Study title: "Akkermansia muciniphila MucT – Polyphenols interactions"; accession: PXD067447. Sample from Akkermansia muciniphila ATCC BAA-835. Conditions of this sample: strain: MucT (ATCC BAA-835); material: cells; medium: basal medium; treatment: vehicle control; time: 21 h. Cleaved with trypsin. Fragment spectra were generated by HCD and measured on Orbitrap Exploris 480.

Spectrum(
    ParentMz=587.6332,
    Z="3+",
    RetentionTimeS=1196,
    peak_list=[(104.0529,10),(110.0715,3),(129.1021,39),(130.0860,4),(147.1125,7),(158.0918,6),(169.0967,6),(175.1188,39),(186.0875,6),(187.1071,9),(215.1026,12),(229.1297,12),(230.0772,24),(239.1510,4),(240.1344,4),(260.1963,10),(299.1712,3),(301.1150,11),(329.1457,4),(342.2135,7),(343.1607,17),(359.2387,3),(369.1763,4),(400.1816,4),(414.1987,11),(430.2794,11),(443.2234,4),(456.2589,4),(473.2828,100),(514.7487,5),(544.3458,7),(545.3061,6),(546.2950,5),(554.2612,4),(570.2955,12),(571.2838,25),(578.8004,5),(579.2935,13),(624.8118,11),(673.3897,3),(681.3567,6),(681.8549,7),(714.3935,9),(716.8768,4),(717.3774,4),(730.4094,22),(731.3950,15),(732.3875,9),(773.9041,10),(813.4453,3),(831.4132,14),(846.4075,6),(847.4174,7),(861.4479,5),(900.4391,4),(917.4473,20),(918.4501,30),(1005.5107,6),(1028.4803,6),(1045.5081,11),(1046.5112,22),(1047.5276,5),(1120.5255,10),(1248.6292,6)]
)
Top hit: VDNAIKDGSMGENAVLK - 99%
Molecular formula: C73H125N21O27S | Precursor error: +0.2 ppm | Intensity explained: 34% | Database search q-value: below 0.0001 | Protein's organism: Akkermansia muciniphila
Peak identities: 104.0529: immonium M, 129.1021: y1-H2O, 130.0860: y1-NH3, 147.1125: y1, 187.1071: a2, 215.1026: b2, 260.1963: y2, 299.1712: int. NAI, 301.1150: int. DNA, 329.1457: b3, 400.1816: b4, 414.1987: int. DNAI, 544.3458: y5, 624.8118: y12^2+, 673.3897: y6, 681.3567: y13^2+, 681.8549: y13^2+ M+1, 716.8768: y14^2+, 717.3774: y14^2+ M+1, 730.4094: y7, 773.9041: y15^2+, 831.4132: y16^2+, 861.4479: y8, 900.4391: b9, 1005.5107: y10, 1120.5255: y11, 1248.6292: y12
Looks chimeric with: KQADWDAALR [z=2] - 175.1188: y1, 359.2387: y3, 430.2794: y4, 443.2234: b4, 545.3061: y5, 846.4075: y7, 917.4473: y8, 1045.5081: y9